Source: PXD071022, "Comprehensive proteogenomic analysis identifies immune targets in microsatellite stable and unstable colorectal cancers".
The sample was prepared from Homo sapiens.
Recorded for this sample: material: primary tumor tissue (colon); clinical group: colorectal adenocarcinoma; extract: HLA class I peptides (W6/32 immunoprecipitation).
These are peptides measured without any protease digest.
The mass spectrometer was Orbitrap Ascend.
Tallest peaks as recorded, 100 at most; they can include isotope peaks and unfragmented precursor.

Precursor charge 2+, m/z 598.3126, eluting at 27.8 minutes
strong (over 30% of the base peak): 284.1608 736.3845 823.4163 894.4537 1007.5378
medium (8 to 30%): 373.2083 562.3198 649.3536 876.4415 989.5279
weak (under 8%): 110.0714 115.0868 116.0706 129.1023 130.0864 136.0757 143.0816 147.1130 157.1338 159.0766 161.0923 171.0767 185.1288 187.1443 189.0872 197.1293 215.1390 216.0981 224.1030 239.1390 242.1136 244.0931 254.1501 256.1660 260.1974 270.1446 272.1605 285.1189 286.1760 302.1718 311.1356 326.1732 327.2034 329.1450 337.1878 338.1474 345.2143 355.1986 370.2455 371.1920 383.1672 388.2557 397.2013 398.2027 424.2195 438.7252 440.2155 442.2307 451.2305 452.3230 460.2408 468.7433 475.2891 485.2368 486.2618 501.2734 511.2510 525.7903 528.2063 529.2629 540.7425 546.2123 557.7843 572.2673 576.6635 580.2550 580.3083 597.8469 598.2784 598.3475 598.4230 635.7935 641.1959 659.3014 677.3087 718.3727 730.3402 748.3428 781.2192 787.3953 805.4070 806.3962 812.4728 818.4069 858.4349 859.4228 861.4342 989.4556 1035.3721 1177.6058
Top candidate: STIASSSSSQLK, firm
Formula: C48H86N14O21 | Precursor mass error: +1.2 ppm | Bonds covered: 10 of 11 | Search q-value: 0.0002 | Organism: Homo sapiens | Order not shown by the fragments: S1-T2
Peak annotations: y1 (147.1130); y2 (260.1974); y3 (388.2557); y4 (475.2891); y5 (562.3198); y6 (649.3536); y7 (736.3845); y8 (823.4163); y9 (894.4537); y10 (1007.5378); b2 (189.0872); b3 (302.1718); b4 (373.2083); b5 (460.2408); y1-H2O (129.1023); y1-NH3 (130.0864); y3-H2O (370.2455); y7-H2O (718.3727); y8-H2O (805.4070); y8-NH3 (806.3962); y9-H2O (876.4415); y9-H2O^2 (438.7252); y10-H2O (989.5279); b2-H2O (171.0767); b3-H2O (284.1608); b4-H2O (355.1986); b5-H2O (442.2307); b6-H2O (529.2629); a2 (161.0923); a4 (345.2143); internal IA-CO (157.1338); internal AS (159.0766); internal IA (185.1288); internal TI-CO (187.1443); internal TI-H2O (197.1293); internal TI (215.1390); internal SQ (216.0981); internal IAS-H2O (254.1501); internal IAS (272.1605); internal TIA (286.1760)